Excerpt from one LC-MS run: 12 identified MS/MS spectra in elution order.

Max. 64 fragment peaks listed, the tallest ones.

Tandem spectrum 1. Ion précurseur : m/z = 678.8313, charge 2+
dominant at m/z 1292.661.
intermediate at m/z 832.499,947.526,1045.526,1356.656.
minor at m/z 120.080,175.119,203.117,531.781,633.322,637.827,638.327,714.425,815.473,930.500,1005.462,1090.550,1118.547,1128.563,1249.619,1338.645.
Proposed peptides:
1. FM(+15.99)DDTSRSIIR | very likely
Precursor error: -1.7 ppm
Peaks accounted for:
* 175.119 = y1
* 832.499 = y7
* 947.526 = y8
* 531.781 = y9++
* 714.425 = y6-NH3
* 815.473 = y7-NH3
* 930.500 = y8-NH3
* 1045.526 = y9-NH3
* 1005.462 = b9-CH4SO
* 1118.547 = b10-CH4SO
* 1356.656 = prec
* 120.080 = imm. F

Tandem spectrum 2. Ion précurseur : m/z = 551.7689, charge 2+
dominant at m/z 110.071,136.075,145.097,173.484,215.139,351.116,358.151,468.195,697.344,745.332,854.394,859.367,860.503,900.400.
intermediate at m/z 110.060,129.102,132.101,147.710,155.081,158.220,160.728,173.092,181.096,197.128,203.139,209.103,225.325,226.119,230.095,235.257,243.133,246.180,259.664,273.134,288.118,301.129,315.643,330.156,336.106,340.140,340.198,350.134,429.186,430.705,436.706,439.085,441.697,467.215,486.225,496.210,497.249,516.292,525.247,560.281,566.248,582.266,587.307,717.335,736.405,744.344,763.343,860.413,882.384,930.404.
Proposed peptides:
1. ELYHGYHAI | near certain
Precursor error: -1.0 ppm
Peaks accounted for:
* 132.101 = y1
* 203.139 = y2
* 340.198 = y3
* 560.281 = y5
* 697.344 = y6
* 860.413 = y7
* 430.705 = y7++
* 243.133 = b2
* 763.343 = b6
* 900.400 = b7
* 486.225 = b8++
* 525.247 = b4-H2O
* 582.266 = b5-H2O
* 745.332 = b6-H2O
* 882.384 = b7-H2O
* 441.697 = b7-H2O++
* 215.139 = a2
* 358.151 = internal YHG
* 429.186 = internal GYHA
* 110.071 = imm. H
* 136.075 = imm. Y

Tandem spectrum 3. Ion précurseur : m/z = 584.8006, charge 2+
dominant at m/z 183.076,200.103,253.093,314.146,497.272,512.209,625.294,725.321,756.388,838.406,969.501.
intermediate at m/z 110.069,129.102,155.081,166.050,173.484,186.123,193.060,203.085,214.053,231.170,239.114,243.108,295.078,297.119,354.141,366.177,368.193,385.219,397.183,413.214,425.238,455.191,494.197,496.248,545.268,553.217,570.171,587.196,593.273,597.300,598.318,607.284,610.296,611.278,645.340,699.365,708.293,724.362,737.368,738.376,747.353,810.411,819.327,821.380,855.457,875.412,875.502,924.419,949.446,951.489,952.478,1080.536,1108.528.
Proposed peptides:
1. AQNVGTTHDLL | near certain
Precursor error: -1.5 ppm
Peaks accounted for:
* 497.272 = y4
* 598.318 = y5
* 699.365 = y6
* 756.388 = y7
* 855.457 = y8
* 969.501 = y9
* 200.103 = b2
* 314.146 = b3
* 413.214 = b4
* 924.419 = b9
* 738.376 = y7-H2O
* 951.489 = y9-H2O
* 952.478 = y9-NH3
* 1080.536 = y10-NH3
* 183.076 = b2-NH3
* 297.119 = b3-NH3
* 385.219 = a4
* 239.114 = internal TH
* 243.108 = internal QN
* 253.093 = internal HD
* 354.141 = internal THD
* 366.177 = internal HDL
* 397.183 = internal GTTH
* 455.191 = internal TTHD
* 110.069 = imm. H

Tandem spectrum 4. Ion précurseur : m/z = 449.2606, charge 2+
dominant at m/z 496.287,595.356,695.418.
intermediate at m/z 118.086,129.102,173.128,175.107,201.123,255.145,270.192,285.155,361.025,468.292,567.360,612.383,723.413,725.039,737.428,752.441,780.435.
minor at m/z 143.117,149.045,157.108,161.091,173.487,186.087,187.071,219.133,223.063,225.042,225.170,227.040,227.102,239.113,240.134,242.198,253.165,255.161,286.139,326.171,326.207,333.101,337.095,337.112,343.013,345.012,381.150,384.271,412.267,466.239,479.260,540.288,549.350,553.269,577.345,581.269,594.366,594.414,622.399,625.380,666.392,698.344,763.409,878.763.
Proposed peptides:
1. RLPEVQGV | near certain
Precursor error: -1.5 ppm
Peaks accounted for:
* 118.086 = y1
* 175.107 = y2
* 270.192 = b2
* 496.287 = b4
* 595.356 = b5
* 723.413 = b6
* 780.435 = b7
* 285.155 = y3-H2O
* 286.139 = y3-NH3
* 253.165 = b2-NH3
* 479.260 = b4-NH3
* 240.134 = b4-NH3++
* 577.345 = b5-H2O
* 763.409 = b7-NH3
* 242.198 = a2
* 468.292 = a4
* 567.360 = a5
* 695.418 = a6
* 752.441 = a7
* 186.087 = internal QG
* 227.102 = internal PE
* 326.171 = internal PEV

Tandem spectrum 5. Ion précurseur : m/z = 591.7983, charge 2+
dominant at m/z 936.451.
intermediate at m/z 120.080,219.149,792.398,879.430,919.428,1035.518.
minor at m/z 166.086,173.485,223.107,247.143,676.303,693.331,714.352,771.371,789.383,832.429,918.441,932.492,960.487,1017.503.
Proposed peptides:
1. FVGSVREGQGF | near certain
Precursor error: -0.7 ppm
Peaks accounted for:
* 166.086 = y1
* 223.107 = y2
* 693.331 = y6
* 792.398 = y7
* 879.430 = y8
* 936.451 = y9
* 1035.518 = y10
* 247.143 = b2
* 832.429 = b8
* 960.487 = b9
* 1017.503 = b10
* 676.303 = y6-NH3
* 918.441 = y9-H2O
* 919.428 = y9-NH3
* 219.149 = a2
* 932.492 = a9
* 120.080 = imm. F

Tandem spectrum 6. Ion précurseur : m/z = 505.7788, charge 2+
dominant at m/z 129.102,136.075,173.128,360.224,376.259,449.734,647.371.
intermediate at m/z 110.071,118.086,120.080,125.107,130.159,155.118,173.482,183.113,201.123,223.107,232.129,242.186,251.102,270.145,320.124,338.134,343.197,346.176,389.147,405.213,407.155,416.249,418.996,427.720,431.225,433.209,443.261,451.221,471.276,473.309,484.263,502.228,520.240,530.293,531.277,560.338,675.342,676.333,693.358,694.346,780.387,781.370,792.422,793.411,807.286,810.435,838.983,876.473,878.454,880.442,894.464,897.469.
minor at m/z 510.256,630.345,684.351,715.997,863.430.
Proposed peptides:
1. LSYSSLKNV | near certain
Precursor error: -1.3 ppm
Peaks accounted for:
* 118.086 = y1
* 232.129 = y2
* 360.224 = y3
* 473.309 = y4
* 560.338 = y5
* 647.371 = y6
* 810.435 = y7
* 897.469 = y8
* 201.123 = b2
* 451.221 = b4
* 343.197 = y3-NH3
* 630.345 = y6-NH3
* 792.422 = y7-H2O
* 793.411 = y7-NH3
* 880.442 = y8-NH3
* 183.113 = b2-H2O
* 346.176 = b3-H2O
* 433.209 = b4-H2O
* 520.240 = b5-H2O
* 173.128 = a2
* 223.107 = internal SY-CO
* 242.186 = internal LK
* 251.102 = internal SY
* 320.124 = internal SYS-H2O
* 338.134 = internal SYS
* 416.249 = internal SSLK
* 443.261 = internal SLKN
* 136.075 = imm. Y

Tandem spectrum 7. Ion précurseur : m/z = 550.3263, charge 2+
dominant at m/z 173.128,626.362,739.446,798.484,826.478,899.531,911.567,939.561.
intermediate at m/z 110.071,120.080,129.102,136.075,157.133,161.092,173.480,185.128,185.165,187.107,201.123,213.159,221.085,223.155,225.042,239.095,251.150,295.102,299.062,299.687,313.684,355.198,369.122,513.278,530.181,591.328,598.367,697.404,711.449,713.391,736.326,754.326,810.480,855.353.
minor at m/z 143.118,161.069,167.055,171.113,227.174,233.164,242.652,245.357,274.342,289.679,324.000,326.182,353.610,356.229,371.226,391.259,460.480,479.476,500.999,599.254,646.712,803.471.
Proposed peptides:
1. SLPARTSIIAA | very likely
Precursor error: -1.5 ppm
Peaks accounted for:
* 161.092 = y2
* 899.531 = y9
* 201.123 = b2
* 626.362 = b6
* 313.684 = b6++
* 713.391 = b7
* 826.478 = b8
* 939.561 = b9
* 173.128 = a2
* 598.367 = a6
* 798.484 = a8
* 911.567 = a9
* 157.133 = internal IA-CO
* 185.128 = internal IA
* 227.174 = internal II
* 513.278 = internal PARTS

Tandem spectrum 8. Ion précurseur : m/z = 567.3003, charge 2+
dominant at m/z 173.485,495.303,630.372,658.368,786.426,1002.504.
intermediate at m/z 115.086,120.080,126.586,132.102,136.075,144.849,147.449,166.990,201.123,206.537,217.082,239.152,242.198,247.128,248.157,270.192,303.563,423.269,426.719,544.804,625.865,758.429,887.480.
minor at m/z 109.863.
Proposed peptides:
1. RLPQYQTDL | near certain
Precursor error: -1.4 ppm
Peaks accounted for:
* 132.102 = y1
* 247.128 = y2
* 270.192 = b2
* 495.303 = b4
* 248.157 = b4++
* 658.368 = b5
* 786.426 = b6
* 887.480 = b7
* 1002.504 = b8
* 239.152 = b4-H2O++
* 242.198 = a2
* 630.372 = a5
* 758.429 = a6
* 217.082 = internal TD
* 136.075 = imm. Y

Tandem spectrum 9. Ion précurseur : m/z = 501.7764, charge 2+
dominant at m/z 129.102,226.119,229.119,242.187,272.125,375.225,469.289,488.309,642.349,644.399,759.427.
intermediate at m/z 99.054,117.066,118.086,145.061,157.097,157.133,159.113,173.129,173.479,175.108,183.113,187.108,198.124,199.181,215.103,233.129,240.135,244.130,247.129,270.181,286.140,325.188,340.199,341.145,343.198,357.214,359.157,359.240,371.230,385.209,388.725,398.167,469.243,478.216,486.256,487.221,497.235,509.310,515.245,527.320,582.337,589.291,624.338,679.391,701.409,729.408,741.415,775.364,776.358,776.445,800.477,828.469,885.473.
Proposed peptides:
1. GSVDGVIKEV | near certain
Precursor error: -1.1 ppm
Peaks accounted for:
* 118.086 = y1
* 247.129 = y2
* 375.225 = y3
* 488.309 = y4
* 644.399 = y6
* 759.427 = y7
* 145.061 = b2
* 244.130 = b3
* 359.157 = b4
* 515.245 = b6
* 885.473 = b9
* 229.119 = y2-H2O
* 357.214 = y3-H2O
* 741.415 = y7-H2O
* 226.119 = b3-H2O
* 341.145 = b4-H2O
* 398.167 = b5-H2O
* 497.235 = b6-H2O
* 117.066 = a2
* 270.181 = internal GVI
* 272.125 = internal VDG
* 371.230 = internal IKE
* 385.209 = internal DGVI

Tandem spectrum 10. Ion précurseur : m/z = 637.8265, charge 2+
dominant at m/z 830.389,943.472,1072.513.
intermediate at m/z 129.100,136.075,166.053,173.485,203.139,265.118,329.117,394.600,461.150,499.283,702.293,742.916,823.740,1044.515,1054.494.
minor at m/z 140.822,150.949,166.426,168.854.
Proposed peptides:
1. KLQEESDLELA | very likely
Precursor error: -1.3 ppm
Peaks accounted for:
* 203.139 = y2
* 499.283 = b4
* 830.389 = b7
* 943.472 = b8
* 1072.513 = b9
* 1044.515 = a9
* 461.150 = internal EESD

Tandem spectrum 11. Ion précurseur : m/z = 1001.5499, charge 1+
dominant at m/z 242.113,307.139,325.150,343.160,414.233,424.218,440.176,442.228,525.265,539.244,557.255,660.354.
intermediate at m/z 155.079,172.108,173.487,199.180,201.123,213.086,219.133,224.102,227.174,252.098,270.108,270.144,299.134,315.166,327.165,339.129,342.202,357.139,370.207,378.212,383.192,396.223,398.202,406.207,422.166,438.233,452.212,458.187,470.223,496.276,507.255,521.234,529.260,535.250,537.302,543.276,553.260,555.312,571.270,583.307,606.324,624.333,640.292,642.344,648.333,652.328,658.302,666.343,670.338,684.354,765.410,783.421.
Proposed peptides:
1. IIDPGSTVTV | near certain
Precursor error: -1.5 ppm
Peaks accounted for:
* 219.133 = y2
* 660.354 = y7
* 227.174 = b2
* 342.202 = b3
* 496.276 = b5
* 583.307 = b6
* 684.354 = b7
* 783.421 = b8
* 201.123 = y2-H2O
* 642.344 = y7-H2O
* 666.343 = b7-H2O
* 765.410 = b8-H2O
* 199.180 = a2
* 555.312 = a6

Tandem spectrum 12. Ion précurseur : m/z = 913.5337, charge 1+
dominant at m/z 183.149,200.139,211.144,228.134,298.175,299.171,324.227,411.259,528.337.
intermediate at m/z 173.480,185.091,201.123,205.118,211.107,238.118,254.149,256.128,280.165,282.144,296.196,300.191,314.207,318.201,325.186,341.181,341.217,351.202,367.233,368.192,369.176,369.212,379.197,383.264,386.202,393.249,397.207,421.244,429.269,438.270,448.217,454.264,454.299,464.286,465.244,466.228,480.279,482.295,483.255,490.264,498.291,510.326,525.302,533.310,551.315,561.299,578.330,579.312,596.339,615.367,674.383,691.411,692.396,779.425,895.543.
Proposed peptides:
1. NLASPLLSV | near certain
Precursor error: -1.8 ppm
Peaks accounted for:
* 205.118 = y2
* 318.201 = y3
* 528.337 = y5
* 615.367 = y6
* 228.134 = b2
* 299.171 = b3
* 386.202 = b4
* 483.255 = b5
* 596.339 = b6
* 300.191 = y3-H2O
* 510.326 = y5-H2O
* 368.192 = b4-H2O
* 369.176 = b4-NH3
* 465.244 = b5-H2O
* 466.228 = b5-NH3
* 578.330 = b6-H2O
* 579.312 = b6-NH3
* 691.411 = b7-H2O
* 692.396 = b7-NH3
* 779.425 = b8-NH3
* 200.139 = a2
* 238.118 = internal ASP-H2O
* 256.128 = internal ASP
* 280.165 = internal SPL-H2O
* 296.196 = internal LLS-H2O
* 298.175 = internal SPL
* 314.207 = internal LLS
* 324.227 = internal PLL
* 369.212 = internal LASP
* 411.259 = internal SPLL

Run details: Organism of origin: Homo sapiens. Sample details: run type: fraction series; strain: SK-N-MC expressing HLA-A*02:01; material: cells; health: Ewing sarcoma; treatment: untreated; extract: HLA class I peptides (bb7.2 immunoprecipitation); fraction: 6. The peptides under study were measured in the absence of a protease digestion step. Instrument for these spectra: Orbitrap Fusion.